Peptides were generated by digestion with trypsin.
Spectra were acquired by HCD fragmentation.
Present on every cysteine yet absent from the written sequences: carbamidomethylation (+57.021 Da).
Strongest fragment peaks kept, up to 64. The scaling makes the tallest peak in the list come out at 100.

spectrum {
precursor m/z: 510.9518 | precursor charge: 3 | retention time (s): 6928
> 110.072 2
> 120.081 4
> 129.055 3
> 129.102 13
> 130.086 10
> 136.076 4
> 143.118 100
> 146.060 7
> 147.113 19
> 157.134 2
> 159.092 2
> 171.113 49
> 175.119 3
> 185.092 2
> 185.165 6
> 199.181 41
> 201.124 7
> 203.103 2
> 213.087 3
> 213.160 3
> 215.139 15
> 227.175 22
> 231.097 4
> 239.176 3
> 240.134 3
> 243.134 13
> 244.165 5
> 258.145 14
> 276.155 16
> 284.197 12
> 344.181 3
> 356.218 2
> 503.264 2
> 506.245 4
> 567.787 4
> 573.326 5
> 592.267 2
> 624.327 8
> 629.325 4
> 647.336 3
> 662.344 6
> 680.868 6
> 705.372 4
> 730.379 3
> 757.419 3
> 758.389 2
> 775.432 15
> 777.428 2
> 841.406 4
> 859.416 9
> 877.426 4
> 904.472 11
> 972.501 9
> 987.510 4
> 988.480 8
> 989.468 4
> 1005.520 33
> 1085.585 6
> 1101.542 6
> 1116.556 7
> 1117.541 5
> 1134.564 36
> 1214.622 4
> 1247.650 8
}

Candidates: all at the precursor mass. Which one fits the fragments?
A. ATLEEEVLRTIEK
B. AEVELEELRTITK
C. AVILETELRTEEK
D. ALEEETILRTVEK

C. The matched b and y ions number 2 for A, 1 for B, 16 for C and 2 for D.

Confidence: 0.99
What each peak is:
129.102  y1-H2O
130.086  y1-NH3
143.118  a2
147.113  y1
171.113  b2
185.165  int VI-CO
199.181  int IL-CO
203.103  y3++
213.087  int ET-H2O
213.160  int VI
215.139  int LE-CO
227.175  int IL
231.097  int ET
243.134  int LE
258.145  y2-H2O
276.155  y2
284.197  b3
344.181  int LET
356.218  int ILE
503.264  y8++
506.245  y4
567.787  y9++
624.327  y10++
662.344  y5
680.868  y11++
757.419  y6-H2O
775.432  y6
904.472  y7
987.510  y8-H2O
1005.520  y8
1116.556  y9-H2O
1117.541  y9-NH3
1134.564  y9
1247.650  y10